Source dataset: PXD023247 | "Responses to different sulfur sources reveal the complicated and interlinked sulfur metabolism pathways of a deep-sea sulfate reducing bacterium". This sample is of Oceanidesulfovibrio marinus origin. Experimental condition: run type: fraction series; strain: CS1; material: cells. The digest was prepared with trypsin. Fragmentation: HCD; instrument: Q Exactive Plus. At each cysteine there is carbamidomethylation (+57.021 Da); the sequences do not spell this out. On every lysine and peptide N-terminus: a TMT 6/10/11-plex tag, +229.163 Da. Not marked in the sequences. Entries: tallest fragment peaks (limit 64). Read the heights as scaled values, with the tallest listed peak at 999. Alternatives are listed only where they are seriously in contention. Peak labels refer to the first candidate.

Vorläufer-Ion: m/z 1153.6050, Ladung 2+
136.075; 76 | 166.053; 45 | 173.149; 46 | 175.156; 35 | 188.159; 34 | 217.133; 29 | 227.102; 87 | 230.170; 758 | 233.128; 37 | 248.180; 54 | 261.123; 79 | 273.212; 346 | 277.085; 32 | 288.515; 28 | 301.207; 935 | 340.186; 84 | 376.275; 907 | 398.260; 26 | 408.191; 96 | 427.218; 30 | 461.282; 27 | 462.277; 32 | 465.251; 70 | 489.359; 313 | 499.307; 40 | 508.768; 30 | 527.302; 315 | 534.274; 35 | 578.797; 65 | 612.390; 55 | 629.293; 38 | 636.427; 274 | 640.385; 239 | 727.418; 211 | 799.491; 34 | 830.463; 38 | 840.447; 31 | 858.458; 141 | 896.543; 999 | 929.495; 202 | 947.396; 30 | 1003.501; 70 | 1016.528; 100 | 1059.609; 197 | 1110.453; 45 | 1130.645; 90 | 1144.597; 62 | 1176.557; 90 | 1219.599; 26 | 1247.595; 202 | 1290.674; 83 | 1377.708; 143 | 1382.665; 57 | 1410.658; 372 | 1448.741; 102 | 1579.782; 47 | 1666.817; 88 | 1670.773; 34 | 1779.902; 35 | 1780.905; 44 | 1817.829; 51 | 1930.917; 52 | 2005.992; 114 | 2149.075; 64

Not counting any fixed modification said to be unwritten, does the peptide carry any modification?
Negative.

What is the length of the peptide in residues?
The peptide has 16 residues.

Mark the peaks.
896.543: y5
301.207: b1
376.275: y1
230.170: cleaved tag
1410.658: b11
273.212: a1
527.302: b3
489.359: y2
636.427: y3
640.385: b4
727.418: b5
1247.595: b10
929.495: b7
1059.609: y6
1377.708: y9
858.458: b6
2005.992: y15
1448.741: y10
1016.528: b8
408.191: int(PYF)
1176.557: b9
1130.645: y7
1666.817: y12
227.102: int(PE)
340.186: int(PEL)
1290.674: y8
261.123: int(YP)
136.075: imm. Y
1003.501: y15++
1144.597: precursor-H2O++
1382.665: a11
612.390: a4
1930.917: b15
1817.829: b14
1579.782: y11
1780.905: y13 M+1
499.307: a3
629.293: int(PELSMA)
830.463: a6
233.128: int(YP-CO)
1779.902: y13
1670.773: b13
799.491: y4
840.447: b6-H2O
427.218: int(PELS)
1219.599: a10
398.260: b2

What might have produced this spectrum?
#1 APELSMASCAYPYFIK - 99%